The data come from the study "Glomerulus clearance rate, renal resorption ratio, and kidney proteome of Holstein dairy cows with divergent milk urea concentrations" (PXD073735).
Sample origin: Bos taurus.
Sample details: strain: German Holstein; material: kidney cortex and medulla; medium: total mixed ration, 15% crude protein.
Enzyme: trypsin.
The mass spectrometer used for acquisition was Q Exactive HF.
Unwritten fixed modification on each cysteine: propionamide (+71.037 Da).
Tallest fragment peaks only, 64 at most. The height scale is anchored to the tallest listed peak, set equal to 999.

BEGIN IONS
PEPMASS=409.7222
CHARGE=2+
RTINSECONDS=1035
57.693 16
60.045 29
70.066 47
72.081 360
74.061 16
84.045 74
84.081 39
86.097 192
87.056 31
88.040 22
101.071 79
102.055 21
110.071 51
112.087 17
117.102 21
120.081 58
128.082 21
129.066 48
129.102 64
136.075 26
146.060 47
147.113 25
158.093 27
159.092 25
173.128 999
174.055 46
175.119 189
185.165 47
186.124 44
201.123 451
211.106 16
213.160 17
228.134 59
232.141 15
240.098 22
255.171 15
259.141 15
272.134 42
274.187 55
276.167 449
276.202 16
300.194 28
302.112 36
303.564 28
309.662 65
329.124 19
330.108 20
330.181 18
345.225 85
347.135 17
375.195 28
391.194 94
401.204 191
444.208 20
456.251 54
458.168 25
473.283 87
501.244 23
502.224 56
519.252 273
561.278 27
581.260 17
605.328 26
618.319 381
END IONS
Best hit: SLVQDTR (near certain, 98%)
Mods: none; Monoisotopic mass: 817.4294 Da; Bond coverage: 5 of 6; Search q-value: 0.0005
Identified fragments: 60.045 = a1, 72.081 = Imm-V, 74.061 = Imm-T, 84.045 = Imm-Q-NH3, 86.097 = Imm-L/I, 88.040 = Imm-D, 101.071 = Imm-Q, 112.087 = Imm-R-NH3, 158.093 = y1-NH3, 173.128 = a2, 175.119 = y1, 185.165 = internal LV-CO, 201.123 = b2, 213.160 = internal LV, 228.134 = internal VQ, 259.141 = y2-NH3, 276.167 = y2, 300.194 = b3, 309.662 = y5^2+, 391.194 = y3, 444.208 = internal VQDT, 501.244 = y4-H2O, 502.224 = y4-NH3, 519.252 = y4, 618.319 = y5